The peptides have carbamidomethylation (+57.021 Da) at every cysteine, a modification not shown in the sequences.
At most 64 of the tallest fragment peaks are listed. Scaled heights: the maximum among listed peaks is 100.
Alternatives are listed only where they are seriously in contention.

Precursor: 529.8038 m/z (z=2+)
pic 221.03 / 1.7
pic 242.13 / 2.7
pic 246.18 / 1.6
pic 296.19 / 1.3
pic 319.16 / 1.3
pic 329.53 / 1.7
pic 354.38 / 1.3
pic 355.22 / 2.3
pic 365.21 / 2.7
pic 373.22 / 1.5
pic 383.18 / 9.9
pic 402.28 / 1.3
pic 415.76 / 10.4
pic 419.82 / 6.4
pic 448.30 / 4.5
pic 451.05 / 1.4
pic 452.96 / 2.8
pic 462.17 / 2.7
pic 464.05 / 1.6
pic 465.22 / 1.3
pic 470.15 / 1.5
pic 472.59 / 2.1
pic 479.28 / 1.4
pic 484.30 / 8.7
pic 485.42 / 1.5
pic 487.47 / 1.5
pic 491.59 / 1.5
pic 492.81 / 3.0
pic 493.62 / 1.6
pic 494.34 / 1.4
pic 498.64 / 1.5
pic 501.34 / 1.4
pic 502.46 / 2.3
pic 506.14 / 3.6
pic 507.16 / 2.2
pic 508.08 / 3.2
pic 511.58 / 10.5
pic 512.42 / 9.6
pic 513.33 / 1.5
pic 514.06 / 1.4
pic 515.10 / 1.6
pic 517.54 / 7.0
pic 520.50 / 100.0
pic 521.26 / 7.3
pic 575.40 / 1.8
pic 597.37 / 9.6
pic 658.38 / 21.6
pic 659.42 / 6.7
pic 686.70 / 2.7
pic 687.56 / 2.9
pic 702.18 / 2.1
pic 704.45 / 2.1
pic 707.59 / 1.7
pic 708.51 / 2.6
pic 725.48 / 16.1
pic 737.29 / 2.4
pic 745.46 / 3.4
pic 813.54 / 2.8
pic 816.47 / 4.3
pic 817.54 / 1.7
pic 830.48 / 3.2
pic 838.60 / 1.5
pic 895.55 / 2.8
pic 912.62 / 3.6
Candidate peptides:
1. YGIQLTHVK, 99%
Modified residues: none | Calculated monoisotopic mass: 1057.5920 Da | Precursor error: +1.0 ppm | Measured neutral mass: 1057.593 Da
Matched peaks: 365.21 [y3-H2O], 383.18 [y3], 419.82 [y7(2+)], 462.17 [b4], 484.30 [y4], 485.42 [y4 isotope], 520.50 [precursor-H2O(2+)], 597.37 [y5], 658.38 [b6-H2O], 708.51 [y6-NH3], 725.48 [y6], 813.54 [b7], 912.62 [b8]

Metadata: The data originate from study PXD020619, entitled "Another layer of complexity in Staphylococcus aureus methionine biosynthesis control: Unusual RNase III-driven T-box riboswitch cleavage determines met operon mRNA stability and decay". The analysed material came from Staphylococcus aureus subsp. aureus str. Newman. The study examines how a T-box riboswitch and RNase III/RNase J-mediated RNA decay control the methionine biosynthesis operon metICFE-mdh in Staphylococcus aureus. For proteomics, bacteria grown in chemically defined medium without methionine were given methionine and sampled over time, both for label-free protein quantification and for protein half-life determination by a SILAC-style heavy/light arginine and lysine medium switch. Peptides were produced with trypsin as the protease. Fragmentation | CID. Low-resolution MS/MS; allow 0.5 m/z on fragment masses.